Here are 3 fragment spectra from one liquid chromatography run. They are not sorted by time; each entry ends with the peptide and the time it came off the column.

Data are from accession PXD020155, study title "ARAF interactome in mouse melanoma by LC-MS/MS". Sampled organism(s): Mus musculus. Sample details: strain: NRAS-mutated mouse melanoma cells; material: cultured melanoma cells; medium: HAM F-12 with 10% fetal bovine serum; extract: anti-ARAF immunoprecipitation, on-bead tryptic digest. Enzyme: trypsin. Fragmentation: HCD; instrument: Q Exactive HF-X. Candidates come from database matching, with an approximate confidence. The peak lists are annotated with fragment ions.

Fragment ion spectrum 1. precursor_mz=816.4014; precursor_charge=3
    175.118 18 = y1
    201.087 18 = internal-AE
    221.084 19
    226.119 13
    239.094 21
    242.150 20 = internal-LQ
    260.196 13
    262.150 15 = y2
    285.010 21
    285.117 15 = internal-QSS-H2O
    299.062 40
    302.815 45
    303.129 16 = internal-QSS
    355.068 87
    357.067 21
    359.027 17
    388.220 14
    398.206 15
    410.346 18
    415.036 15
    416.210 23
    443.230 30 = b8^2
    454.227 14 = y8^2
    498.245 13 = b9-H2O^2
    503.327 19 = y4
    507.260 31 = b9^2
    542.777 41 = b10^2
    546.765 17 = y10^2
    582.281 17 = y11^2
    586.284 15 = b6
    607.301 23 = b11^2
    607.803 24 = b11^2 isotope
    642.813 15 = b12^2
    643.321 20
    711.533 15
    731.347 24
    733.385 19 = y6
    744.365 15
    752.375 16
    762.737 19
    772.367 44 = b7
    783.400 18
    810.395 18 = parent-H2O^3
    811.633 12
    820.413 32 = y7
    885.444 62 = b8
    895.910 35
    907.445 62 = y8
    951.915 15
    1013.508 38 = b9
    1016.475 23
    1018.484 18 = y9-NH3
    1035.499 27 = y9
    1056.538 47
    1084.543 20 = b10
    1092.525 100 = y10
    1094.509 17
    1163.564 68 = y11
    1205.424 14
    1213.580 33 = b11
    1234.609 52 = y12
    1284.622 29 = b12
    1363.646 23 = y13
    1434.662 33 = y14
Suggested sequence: SRTPGSWLQAEAAGQSSDDIKSR
Match probability: 99%
tR = 45.8 min

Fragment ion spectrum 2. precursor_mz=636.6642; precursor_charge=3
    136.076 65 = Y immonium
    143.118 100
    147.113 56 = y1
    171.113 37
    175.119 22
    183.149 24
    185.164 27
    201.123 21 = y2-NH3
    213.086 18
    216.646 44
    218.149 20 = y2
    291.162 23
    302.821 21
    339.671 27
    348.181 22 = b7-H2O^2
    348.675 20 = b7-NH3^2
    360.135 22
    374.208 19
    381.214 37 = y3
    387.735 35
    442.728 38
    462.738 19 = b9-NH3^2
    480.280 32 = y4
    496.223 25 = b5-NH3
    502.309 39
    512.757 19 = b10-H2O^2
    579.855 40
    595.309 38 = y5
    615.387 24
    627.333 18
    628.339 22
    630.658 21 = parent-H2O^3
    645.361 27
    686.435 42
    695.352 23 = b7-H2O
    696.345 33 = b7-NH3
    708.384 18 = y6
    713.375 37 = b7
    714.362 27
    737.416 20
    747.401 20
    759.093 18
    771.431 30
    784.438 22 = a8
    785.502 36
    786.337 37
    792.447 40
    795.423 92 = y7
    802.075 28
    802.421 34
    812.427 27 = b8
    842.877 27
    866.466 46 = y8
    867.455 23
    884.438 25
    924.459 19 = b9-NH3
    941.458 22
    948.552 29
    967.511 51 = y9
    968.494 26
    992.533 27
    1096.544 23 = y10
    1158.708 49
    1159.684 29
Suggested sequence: QGGRNISVETASLDVYAK
Match probability: 99%
tR = 51.0 min

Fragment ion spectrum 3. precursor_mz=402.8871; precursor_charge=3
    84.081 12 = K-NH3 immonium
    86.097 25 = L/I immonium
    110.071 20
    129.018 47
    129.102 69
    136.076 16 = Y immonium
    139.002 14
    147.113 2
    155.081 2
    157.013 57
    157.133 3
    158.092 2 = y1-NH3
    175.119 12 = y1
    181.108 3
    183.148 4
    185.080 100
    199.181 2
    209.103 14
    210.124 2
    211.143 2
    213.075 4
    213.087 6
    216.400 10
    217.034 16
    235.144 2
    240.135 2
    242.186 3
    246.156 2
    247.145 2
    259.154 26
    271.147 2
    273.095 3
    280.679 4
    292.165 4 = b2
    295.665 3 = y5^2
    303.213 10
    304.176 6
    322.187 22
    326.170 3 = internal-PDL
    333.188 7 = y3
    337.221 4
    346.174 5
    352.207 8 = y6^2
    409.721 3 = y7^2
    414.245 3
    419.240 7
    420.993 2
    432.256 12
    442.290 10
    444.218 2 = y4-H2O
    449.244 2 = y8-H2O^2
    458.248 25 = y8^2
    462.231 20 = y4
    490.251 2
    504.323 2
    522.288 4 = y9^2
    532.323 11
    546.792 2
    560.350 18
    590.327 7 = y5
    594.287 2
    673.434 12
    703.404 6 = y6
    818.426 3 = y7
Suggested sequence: YKPDLKEASR
Match probability: 99%
tR = 22.5 min